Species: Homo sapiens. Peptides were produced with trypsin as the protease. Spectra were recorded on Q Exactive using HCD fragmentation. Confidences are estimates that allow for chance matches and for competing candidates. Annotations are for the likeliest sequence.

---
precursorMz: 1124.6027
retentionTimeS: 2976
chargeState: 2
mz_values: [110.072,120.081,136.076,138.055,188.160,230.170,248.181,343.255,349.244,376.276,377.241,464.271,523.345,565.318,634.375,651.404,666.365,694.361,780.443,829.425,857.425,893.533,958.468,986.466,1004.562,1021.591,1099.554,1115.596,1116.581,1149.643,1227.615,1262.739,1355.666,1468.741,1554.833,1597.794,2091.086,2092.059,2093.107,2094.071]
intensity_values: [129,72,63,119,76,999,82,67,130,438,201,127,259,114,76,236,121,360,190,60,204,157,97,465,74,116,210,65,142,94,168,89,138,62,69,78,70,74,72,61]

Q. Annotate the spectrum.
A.
120.08 → immonium F
136.08 → immonium Y
230.17 → intact tag
349.24 → a1
376.28 → y1
377.24 → b1
464.27 → b2
523.35 → y2
565.32 → b3
634.38 → y3-NH3
651.40 → y3
666.37 → a4
694.36 → b4
780.44 → y4
829.43 → a5
857.43 → b5
893.53 → y5
958.47 → a6
986.47 → b6
1004.56 → y6-NH3
1021.59 → y6
1099.55 → b7
1115.60 → prec-H2O++
1149.64 → y7
1227.62 → b8
1262.74 → y8
1355.67 → b9
1468.74 → b10
1554.83 → y10
1597.79 → b11

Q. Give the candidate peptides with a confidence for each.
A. [+229.1629]-FSTEYELQQLEQFK[+229.1629] [0.99]